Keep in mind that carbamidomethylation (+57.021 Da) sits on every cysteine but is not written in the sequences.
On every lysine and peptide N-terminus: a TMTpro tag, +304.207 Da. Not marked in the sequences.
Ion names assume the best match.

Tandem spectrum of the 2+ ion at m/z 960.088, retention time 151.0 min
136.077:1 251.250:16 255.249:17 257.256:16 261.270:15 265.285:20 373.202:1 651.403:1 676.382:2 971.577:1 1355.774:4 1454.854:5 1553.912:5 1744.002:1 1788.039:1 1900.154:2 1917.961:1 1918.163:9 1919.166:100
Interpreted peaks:
ion	m/z
y3	651.40
b3	676.38
b6	971.58
precursor	1919.17
Top hit: LEEPVVLALAEK
Confidence in the match: likely

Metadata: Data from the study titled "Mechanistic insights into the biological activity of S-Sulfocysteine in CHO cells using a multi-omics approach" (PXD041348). Species sampled: Cricetulus griseus. Peptides were generated by digestion with trypsin. Acquired on timsTOF Pro.